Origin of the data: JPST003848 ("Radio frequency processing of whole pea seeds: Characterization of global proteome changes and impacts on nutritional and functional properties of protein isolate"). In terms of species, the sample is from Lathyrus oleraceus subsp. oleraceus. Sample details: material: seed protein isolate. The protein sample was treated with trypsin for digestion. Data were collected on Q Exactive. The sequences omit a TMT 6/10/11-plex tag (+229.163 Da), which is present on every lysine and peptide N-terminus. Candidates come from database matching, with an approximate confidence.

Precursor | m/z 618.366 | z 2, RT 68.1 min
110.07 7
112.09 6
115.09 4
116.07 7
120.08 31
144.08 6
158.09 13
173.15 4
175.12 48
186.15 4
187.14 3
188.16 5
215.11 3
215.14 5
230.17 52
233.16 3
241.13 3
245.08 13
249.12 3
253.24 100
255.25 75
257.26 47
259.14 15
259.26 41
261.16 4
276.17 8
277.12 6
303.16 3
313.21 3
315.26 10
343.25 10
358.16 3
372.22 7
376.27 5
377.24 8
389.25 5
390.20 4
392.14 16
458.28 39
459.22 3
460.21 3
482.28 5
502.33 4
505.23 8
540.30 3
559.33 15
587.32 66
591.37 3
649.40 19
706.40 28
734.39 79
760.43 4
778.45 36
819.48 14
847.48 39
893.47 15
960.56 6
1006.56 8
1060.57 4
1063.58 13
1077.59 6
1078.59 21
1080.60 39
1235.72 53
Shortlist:
1) LDEFLLTR (99%)
Modified residues: only the fixed ones
Molecular formula: C54[13C]4H95N12[15N]O16
Cleavages seen: 7 of 7
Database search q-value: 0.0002
Neutral mass: 1234.717 Da
Peak annotations:
112.09,Imm-R-NH3
120.08,Imm-F
158.09,y1-NH3
175.12,y1
187.14,int. LT-CO
215.14,int. LT
230.17,cleaved tag
233.16,int. FL-CO
245.08,int. DE
249.12,int. EF-CO
259.14,y2-NH3
261.16,int. FL
276.17,y2
277.12,int. EF
315.26,a1
343.25,b1
372.22,y3-NH3
389.25,y3
390.20,int. EFL
392.14,int. DEF
458.28,b2
502.33,y4
505.23,int. DEFL
559.33,a3
587.32,b3
649.40,y5
706.40,a4
734.39,b4
760.43,y6-H2O
778.45,y6
819.48,a5
847.48,b5
893.47,y7
960.56,b6
1235.72,precursor